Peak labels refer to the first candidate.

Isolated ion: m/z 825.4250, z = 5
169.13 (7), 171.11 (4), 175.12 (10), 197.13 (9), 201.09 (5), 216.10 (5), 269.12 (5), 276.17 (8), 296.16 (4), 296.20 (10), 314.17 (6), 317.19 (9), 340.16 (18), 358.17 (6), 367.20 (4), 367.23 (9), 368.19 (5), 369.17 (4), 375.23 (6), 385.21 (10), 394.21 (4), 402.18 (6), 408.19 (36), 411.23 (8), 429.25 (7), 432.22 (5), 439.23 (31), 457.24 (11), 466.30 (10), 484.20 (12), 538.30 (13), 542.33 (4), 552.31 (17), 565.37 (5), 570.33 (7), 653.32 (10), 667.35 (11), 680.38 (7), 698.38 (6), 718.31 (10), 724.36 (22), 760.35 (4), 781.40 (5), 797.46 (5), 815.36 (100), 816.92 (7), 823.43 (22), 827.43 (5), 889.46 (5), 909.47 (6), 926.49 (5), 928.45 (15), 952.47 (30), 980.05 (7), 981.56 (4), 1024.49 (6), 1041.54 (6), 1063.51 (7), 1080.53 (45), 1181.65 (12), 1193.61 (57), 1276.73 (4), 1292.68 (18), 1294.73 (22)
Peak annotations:
y1 +R	175.12
y3 +AA	317.19
y4 +D	432.22
y7 +GND	718.31
y8 +P	815.36
y8^2	408.19
y9 +I	928.45
y10 +I	1041.54
b2 +EA	201.09
b3 +L	314.17
b4 +A	385.21
b12	1181.65
b13 +I	1294.73
b3-H2O	296.16
b4-H2O	367.20
b13-H2O	1276.73
internal PGN	269.12
internal PVV	296.20
internal GIPV	367.23
internal PDGV	369.17
internal PVVAV	466.30
internal PDGVD	484.20
internal PVVAVV	565.37
Proposed sequence: EALAIAEANKLGIPVVAVVDTNC[+57.0215]SPDGVDYIIPGNDDAAR (fairly high, 90%)
Elemental formula: C178H288N48O62S
Calculated monoisotopic mass: 4122.0579 Da
Protein match: Small ribosomal subunit protein uS2 (rpsB, Q5LRZ4)
Residues: 170-209
Measured neutral mass: 4122.089 Da

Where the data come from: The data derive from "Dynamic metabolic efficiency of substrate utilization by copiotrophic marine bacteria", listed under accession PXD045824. The study covers Alteromonas macleodii and Ruegeria pomeroyi DSS-3. The sample was digested using trypsin. The mass spectrometer used for acquisition was Orbitrap Fusion.